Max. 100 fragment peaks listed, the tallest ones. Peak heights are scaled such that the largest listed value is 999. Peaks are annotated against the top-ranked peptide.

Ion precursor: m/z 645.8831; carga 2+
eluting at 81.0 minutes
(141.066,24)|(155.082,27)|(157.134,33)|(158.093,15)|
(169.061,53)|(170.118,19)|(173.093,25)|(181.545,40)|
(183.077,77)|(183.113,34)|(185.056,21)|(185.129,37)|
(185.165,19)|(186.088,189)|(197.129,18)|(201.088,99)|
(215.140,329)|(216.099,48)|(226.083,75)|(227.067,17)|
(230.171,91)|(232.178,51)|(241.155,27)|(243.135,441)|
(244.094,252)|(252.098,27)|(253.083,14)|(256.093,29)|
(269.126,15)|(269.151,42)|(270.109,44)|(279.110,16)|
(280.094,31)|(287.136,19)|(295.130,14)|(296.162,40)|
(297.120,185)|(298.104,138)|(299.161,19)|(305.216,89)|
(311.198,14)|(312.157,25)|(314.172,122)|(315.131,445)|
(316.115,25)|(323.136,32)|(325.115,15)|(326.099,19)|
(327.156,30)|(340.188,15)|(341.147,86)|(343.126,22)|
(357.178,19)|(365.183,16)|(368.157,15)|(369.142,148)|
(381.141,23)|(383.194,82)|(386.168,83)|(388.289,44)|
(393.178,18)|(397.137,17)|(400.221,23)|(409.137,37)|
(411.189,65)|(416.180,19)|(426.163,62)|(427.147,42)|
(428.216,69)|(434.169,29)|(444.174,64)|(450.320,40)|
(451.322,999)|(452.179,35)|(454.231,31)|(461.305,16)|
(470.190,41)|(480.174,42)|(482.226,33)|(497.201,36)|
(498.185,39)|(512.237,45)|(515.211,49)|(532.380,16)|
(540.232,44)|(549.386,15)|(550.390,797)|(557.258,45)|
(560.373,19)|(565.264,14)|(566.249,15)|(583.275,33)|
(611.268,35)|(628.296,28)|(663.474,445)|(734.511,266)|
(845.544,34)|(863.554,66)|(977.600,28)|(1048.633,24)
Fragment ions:
m/z 451.322: y1
m/z 550.390: y2
m/z 315.131: internal EAN
m/z 663.474: y3
m/z 243.135: b2
m/z 215.140: a2
m/z 734.511: y4
m/z 244.094: internal NE
m/z 186.088: internal AN
m/z 297.120: internal EAN-H2O
m/z 314.172: b3
m/z 201.088: internal EA
m/z 305.216: intact tag
m/z 386.168: internal ANEA
m/z 183.077: internal EA-H2O
m/z 226.083: internal NE-H2O
m/z 428.216: b4
m/z 863.554: y5
m/z 411.189: b4-NH3
m/z 444.174: internal EANE
m/z 216.099: internal NE-CO
m/z 557.258: b5
m/z 540.232: b5-NH3
m/z 296.162: b3-H2O
m/z 185.129: internal AL
m/z 611.268: b6-NH3
m/z 845.544: y5-H2O
m/z 157.134: internal AL-CO
m/z 977.600: y6
m/z 628.296: b6
m/z 173.093: internal EA-CO
m/z 1048.633: y7
m/z 400.221: a4
m/z 532.380: y2-H2O
m/z 158.093: internal AN-CO
Call: IEANEALVK(+304.21)
P(correct): 99%
Elemental formula: C51[13C]7H100N12[15N]2O18
Theoretical neutral mass: 1289.7516 Da
Precursor mass error: +0.1 ppm
Explained intensity: 72%
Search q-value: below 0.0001
Observed mass: 1289.752 Da
Residues the ladder does not order: I1-E2

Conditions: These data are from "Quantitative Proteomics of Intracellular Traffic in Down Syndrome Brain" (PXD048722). The sample was prepared from Mus musculus. Recorded for this sample: strain: Ts65Dn x B6C3F1 offspring; material: cerebral cortex synaptic fraction; extract: Triton-insoluble synaptic fraction. The digest was prepared with trypsin. The instrument in this experiment was Orbitrap Fusion.